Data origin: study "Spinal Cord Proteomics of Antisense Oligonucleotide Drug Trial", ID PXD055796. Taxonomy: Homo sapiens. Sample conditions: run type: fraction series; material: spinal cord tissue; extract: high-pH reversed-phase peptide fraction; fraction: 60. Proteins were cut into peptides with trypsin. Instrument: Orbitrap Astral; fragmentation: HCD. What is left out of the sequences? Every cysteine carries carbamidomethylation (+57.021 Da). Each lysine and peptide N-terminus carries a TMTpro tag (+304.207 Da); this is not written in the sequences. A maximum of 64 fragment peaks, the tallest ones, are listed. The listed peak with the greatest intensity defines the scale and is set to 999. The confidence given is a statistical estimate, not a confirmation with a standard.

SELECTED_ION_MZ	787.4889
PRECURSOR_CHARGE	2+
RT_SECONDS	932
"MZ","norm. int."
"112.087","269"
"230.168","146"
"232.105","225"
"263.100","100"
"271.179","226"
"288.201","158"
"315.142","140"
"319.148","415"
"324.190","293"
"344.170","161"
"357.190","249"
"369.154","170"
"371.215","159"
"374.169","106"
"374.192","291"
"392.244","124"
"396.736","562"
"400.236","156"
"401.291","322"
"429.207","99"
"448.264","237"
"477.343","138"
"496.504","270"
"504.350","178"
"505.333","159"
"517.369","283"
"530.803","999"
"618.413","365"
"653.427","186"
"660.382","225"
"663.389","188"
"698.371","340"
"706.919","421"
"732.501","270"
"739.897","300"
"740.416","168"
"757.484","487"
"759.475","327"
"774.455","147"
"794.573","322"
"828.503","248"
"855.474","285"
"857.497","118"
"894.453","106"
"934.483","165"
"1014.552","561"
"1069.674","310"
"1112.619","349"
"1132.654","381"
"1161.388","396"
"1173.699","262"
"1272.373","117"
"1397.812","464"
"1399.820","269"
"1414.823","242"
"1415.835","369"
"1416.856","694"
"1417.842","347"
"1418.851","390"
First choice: SLLQAWGLILR [99%]
Mods: only the fixed ones | Calculated monoisotopic mass: 1572.9676 Da | Intensity explained: 17% | Cleavages seen: 7 of 10 | Protein: Midasin (MDN1, Q9NU22) | Species: Homo sapiens | Neutral mass: 1572.963 Da | Residues whose order the peaks leave open: W6-L8, L10-R11
Fragment matches: 112.087 R-NH3 immonium | 271.179 y2-NH3 | 288.201 y2 | 392.244 b1 | 401.291 y3 | 477.343 a2 | 505.333 b2 | 618.413 b3 | 757.484 y6 | 828.503 y7 | 1173.699 b8